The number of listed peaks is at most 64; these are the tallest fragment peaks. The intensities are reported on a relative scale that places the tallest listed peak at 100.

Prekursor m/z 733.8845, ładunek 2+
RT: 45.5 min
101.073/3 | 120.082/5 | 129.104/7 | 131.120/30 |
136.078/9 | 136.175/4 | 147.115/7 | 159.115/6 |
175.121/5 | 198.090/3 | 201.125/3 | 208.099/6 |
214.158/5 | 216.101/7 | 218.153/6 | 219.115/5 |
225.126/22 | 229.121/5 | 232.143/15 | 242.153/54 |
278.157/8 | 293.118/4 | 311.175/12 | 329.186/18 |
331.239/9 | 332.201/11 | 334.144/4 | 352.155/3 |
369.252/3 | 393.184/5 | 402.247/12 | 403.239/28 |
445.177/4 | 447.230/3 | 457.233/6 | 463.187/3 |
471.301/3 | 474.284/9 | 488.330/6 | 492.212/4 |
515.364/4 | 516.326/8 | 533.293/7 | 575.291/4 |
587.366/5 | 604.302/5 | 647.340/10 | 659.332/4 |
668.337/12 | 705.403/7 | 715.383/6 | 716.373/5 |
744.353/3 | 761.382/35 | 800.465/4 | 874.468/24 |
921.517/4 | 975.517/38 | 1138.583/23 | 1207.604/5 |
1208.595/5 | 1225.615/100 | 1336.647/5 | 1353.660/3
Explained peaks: y1 = 175.121, y2 = 232.143, y4 = 402.247, y5 = 533.293, y6 = 647.340, y7 = 761.382, y8 = 874.468, y9 = 975.517, y10 = 1138.583, y11 = 1225.615, b2 = 242.153, b3 = 329.186, y7-NH3 = 744.353, y11-H2O = 1207.604, y11-NH3 = 1208.595, y11-H2O 2+ = 604.302, y12-NH3 = 1336.647, y12-H2O 2+ = 668.337, b2-NH3 = 225.126, b3-H2O = 311.175, b5-H2O = 575.291, a2 = 214.158, internal QS-H2O = 198.090, internal QS = 216.101, internal SYT-H2O = 334.144, internal SYT = 352.155, imm(Q) = 101.073, imm(Y) = 136.078
Interpretation: IQSYTINNMGIGR, probability 99%
Modifications: none; Error: +13.4 ppm; Bond coverage: 10 of 12; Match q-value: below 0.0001; Measured neutral mass: 1465.754 Da; Residues the ladder does not order: I1-Q2, G10-I11

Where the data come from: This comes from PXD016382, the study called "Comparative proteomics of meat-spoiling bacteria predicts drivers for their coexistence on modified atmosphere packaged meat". Sample details: material: bacterial cells; medium: meat simulation medium; time: exponential growth phase. Cleaved with trypsin. Fragmentation was carried out by HCD, with Q Exactive HF-X as the instrument.